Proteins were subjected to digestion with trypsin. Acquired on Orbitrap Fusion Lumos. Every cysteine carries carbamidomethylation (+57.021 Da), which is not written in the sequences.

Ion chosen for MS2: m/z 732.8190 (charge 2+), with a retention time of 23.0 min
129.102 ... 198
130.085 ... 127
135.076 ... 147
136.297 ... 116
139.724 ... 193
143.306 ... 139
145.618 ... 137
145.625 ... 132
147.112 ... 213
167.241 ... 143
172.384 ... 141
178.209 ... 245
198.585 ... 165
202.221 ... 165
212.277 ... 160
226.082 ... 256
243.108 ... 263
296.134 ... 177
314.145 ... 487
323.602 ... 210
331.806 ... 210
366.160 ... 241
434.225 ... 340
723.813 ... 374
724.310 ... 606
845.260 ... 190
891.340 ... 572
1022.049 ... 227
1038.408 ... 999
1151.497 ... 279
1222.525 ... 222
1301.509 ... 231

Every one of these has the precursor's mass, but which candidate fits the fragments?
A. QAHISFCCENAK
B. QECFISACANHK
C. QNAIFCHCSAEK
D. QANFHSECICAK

Option C: QNAIFCHCSAEK. b and y ions matched to peaks: 1 for A, 1 for B, 9 for C and 3 for D.

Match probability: 0.99
Ions assigned: y1-H2O (129.102), y1-NH3 (130.085), y1 (147.112), b2-NH3 (226.082), b2 (243.108), b3-H2O (296.134), b3 (314.145), y6²⁺ (366.160), y4 (434.225), precursor-H2O²⁺ (723.813), precursor-NH3²⁺ (724.310), y7 (891.340), y8 (1038.408), y9 (1151.497), y10 (1222.525), b11-NH3 (1301.509)